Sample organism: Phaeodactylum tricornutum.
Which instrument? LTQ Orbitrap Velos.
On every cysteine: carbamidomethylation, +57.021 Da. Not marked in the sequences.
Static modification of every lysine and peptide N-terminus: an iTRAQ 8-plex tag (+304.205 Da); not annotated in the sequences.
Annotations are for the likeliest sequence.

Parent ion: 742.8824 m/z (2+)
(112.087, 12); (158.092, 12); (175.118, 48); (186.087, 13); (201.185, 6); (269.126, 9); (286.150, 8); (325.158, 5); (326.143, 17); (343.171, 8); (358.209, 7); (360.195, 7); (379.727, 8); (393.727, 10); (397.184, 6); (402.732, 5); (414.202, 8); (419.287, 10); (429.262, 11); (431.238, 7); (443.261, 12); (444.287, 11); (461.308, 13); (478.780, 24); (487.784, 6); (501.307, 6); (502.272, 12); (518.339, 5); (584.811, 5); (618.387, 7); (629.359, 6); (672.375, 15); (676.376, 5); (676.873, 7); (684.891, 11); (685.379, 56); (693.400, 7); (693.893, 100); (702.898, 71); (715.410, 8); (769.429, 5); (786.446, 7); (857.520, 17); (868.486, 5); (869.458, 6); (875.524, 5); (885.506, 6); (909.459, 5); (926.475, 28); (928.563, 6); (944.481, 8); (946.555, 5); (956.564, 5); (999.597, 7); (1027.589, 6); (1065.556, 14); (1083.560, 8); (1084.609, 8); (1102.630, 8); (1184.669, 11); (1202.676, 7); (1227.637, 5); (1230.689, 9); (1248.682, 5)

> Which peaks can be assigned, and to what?
immonium R-NH3 at 112.09, y1-NH3 at 158.09, y1 at 175.12, int(GQ) at 186.09, y2-NH3 at 286.15, y3-NH3 at 343.17, y3 at 360.20, b5-H3PO4++ at 393.73, y4-NH3 at 414.20, y4 at 431.24, b6-H3PO4++ at 443.26, b1 at 461.31, b7-H3PO4++ at 478.78, b2-NH3 at 501.31, y5 at 502.27, b2 at 518.34, a3 at 618.39, b3-NH3 at 629.36, y7 at 672.38, p-H3PO4++ at 693.89, b4-H3PO4 at 715.41, b5-H3PO4 at 786.45, y9-H3PO4 at 869.46, b6-H3PO4 at 885.51, y10-H3PO4 at 926.48, b7-H3PO4 at 956.56, b8-H3PO4 at 1027.59, b9-H3PO4 at 1084.61

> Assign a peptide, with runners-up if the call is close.
RGQS(ph)AVAAGQR, almost certain, 99%

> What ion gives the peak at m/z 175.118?
The peak at m/z 175.118 is assigned to y1, which represents the last residue (R), charge 1+.

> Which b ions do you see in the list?
b1 and b2.